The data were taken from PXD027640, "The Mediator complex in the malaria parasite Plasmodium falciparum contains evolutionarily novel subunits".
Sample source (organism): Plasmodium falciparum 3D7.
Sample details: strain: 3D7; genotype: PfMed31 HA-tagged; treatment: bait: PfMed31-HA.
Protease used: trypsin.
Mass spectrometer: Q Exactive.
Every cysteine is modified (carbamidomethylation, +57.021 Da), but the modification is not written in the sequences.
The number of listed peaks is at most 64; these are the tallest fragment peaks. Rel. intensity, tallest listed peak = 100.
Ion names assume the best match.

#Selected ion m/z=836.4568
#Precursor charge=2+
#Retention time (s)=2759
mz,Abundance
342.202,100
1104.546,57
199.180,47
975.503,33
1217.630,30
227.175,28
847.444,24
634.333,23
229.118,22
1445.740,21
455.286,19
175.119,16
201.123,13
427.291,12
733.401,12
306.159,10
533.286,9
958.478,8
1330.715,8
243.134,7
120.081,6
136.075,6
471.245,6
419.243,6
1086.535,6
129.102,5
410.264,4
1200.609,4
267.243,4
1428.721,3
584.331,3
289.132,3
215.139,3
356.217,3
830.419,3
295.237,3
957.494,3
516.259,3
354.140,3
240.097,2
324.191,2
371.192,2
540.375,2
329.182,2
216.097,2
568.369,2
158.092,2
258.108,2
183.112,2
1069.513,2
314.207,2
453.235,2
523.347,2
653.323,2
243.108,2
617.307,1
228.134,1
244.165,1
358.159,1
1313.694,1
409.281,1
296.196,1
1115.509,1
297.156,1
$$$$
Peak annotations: 342.202 b3, 1104.546 y9, 199.180 a2, 975.503 y8, 1217.630 y10, 227.175 b2, 847.444 y7, 634.333 y5, 229.118 internal ID, 1445.740 y12, 455.286 b4, 175.119 y1, 201.123 internal VT, 427.291 a4, 733.401 y6, 306.159 y2, 533.286 y4, 958.478 y8-NH3, 1330.715 y11, 243.134 internal LE, 471.245 internal DLLE, 419.243 y3, 1086.535 y9-H2O, 1200.609 y10-NH3, 1428.721 y12-NH3, 289.132 y2-NH3, 215.139 internal LE-CO, 356.217 internal LLE, 830.419 y7-NH3, 957.494 y8-H2O, 516.259 y4-NH3, 240.097 internal EQ-H2O, 324.191 b3-H2O, 371.192 internal LEQ, 540.375 a5, 329.182 internal TNL, 216.097 internal TN, 568.369 b5, 158.092 y1-NH3, 258.108 internal EQ, 183.112 internal VT-H2O, 314.207 a3, 243.108 internal QN, 617.307 y5-NH3, 228.134 internal NL, 1313.694 y11-NH3
Best hit: LIDLLEQNVTNLMR, probability 99%
PTMs: none; Molecular formula: C72H126N20O23S; Precursor mass error: -2.1 ppm; Backbone bonds with an ion: 12 of 13; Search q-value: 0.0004; From protein: RNA helicase (PF3D7_1445900, Q8IL13); Location: 247-260